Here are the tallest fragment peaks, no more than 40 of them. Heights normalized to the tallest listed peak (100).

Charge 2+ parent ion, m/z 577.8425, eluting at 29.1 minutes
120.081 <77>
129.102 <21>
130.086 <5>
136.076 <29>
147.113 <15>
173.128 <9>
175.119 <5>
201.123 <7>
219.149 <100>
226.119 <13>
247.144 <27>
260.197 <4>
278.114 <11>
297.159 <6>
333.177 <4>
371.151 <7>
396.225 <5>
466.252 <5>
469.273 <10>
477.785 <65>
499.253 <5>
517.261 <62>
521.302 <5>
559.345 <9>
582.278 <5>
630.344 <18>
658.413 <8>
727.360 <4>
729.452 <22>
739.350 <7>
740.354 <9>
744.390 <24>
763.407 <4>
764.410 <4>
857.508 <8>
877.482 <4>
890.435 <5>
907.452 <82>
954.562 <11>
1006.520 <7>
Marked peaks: 129.102 is y1-18 | 130.086 is y1-17 | 147.113 is y1 | 173.128 is a2 | 201.123 is b2 | 260.197 is y2 | 396.225 is int. PQAV | 469.273 is y9-17^2 | 477.785 is y9^2 | 521.302 is y10^2 | 559.345 is y5 | 658.413 is y6 | 729.452 is y7 | 857.508 is y8 | 877.482 is b9-18 | 954.562 is y9
Top hit: ISPQAVN[Deamidated]AIIK
Confidence in the match: highly likely
Not ruled out: none close
Elemental formula: C52H91N13O16
Precursor mass error: -0.2 ppm
Matched intensity: 28%
Bond coverage: 8 of 10
Measured neutral mass: 1153.670 Da
Order not fixed by the main ion series: N7-I9

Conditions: The analysed material came from Scophthalmus maximus. Experimental condition: material: liver lipid droplets; time: 48 hours post-injection; treatment: PBS injection (control). The digestion used trypsin. MS2 spectra: HCD, acquired on Q Exactive HF.